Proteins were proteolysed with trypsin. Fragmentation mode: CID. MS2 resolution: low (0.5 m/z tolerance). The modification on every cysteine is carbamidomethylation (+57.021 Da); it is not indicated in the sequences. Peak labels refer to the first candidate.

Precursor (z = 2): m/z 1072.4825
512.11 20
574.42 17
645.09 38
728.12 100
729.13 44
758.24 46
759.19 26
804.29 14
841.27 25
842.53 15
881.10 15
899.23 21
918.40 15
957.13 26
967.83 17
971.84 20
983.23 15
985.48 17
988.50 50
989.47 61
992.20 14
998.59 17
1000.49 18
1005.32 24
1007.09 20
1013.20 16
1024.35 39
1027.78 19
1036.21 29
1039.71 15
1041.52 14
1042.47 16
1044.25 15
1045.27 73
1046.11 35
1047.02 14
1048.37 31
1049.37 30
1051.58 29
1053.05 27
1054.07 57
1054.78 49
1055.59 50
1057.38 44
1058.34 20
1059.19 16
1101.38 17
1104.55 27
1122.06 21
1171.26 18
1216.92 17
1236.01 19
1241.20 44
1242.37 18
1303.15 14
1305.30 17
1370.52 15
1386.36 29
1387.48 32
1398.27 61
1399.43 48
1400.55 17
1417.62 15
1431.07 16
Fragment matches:
ion	m/z
y6	728.12
b7	758.24
y9	1057.38
y6 isotope	729.13
b6	645.09
y12	1386.36
b7 isotope	759.19
y7	841.27
y4	512.11
y9 isotope	1058.34
Possible identities:
1) [Gln->pyro-Glu]-QAFDEAISELDTLSEDSYK: very likely
Mods: cyclisation to pyroglutamate on the N-terminus; Molecular formula: C93H138N20O38; Mass error: +1.1 ppm; Explained intensity: 22%; Backbone bonds with an ion: 6 of 18; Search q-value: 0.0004; Observed mass: 2142.950 Da; Residues whose order the peaks leave open: Q1-A6, S8-L10, D11-T12, S14-E15, D16-K19